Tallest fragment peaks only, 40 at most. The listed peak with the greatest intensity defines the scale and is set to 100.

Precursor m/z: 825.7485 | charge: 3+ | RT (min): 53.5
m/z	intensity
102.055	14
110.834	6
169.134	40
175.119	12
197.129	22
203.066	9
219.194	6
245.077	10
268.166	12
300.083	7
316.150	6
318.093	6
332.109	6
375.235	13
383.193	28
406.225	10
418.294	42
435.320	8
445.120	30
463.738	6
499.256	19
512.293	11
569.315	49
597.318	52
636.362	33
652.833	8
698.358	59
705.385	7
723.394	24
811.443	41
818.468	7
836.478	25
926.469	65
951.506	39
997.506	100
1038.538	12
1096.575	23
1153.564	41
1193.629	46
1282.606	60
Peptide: [+304.2054]-LW[+31.9898]SLDSDEPVADIEGHTVR, probability 90%
Matched intensity: 95% | Bond coverage: 17 of 18 | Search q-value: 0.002 | From protein: U4/U6 small nuclear ribonucleoprotein Prp4 (Prpf4, D4A7J8) | Residues: 306-324 | Order not shown by the fragments: T17-V18
Peak assignments: 102.055 Imm-E, 169.134 internal PV-CO, 175.119 y1, 197.129 internal PV, 203.066 internal DS, 245.077 internal DE, 268.166 internal PVA, 300.083 internal DSD-H2O, 316.150 internal SLD, 318.093 internal DSD, 332.109 internal SDE, 375.235 y3, 383.193 internal PVAD, 406.225 y7²⁺, 418.294 b1, 463.738 y8²⁺, 499.256 y9²⁺, 512.293 y4, 569.315 y5, 597.318 y11²⁺, 636.362 b2, 652.833 y12-H2O²⁺, 698.358 y6, 705.385 b3-H2O, 723.394 b3, 811.443 y7, 818.468 b4-H2O, 836.478 b4, 926.469 y8, 951.506 b5, 997.506 y9, 1038.538 b6, 1096.575 y10, 1153.564 b7, 1193.629 y11, 1282.606 b8

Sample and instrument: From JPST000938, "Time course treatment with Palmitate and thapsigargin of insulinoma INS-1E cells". This sample is of Rattus rattus origin. Recorded for this sample: material: INS-1E insulinoma cells; strain: INS-1E. Enzymatic digestion was performed using trypsin. Which instrument and fragmentation? LTQ Orbitrap Velos and HCD.